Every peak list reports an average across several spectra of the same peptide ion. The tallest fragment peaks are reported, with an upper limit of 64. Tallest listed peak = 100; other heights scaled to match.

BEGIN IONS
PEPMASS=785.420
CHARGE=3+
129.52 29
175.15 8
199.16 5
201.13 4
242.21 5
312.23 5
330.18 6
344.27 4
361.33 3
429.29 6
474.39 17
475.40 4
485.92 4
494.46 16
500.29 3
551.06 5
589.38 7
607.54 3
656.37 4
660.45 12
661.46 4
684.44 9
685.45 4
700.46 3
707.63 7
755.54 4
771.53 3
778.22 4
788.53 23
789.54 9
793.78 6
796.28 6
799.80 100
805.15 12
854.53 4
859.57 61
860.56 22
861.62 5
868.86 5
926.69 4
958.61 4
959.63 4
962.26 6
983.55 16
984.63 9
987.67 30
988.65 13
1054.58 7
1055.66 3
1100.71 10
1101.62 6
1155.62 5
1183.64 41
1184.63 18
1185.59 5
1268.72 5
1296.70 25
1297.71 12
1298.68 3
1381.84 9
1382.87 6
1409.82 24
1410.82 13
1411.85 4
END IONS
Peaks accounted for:
* 175.15 = y1
* 344.27 = y2-17
* 361.33 = y2
* 474.39 = y3
* 475.40 = y3 13C
* 494.46 = y8(2+)
* 551.06 = y9(2+)
* 589.38 = y4
* 607.54 = y10(2+)
* 660.45 = y5
* 661.46 = y5 13C
* 684.44 = b13(2+)
* 707.63 = y12(2+)
* 771.53 = y6-17
* 788.53 = y6
* 789.54 = y6 13C
* 799.80 = y14-18(2+)
* 859.57 = y7
* 860.56 = y7 13C
* 987.67 = y8
* 988.65 = y8 13C
* 1100.71 = y9
* 1101.62 = y9 13C
Peptide: ASEVVRPSDAELLKAQADIWR (0.99)
Mods: none
Formula: C103H168N30O33
Calculated mass: 2353.2390 Da
Bonds covered: 11 of 20

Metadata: Species: Zea mays. Fragmentation type: HCD. The fragment scans are low resolution (about ±0.5 m/z).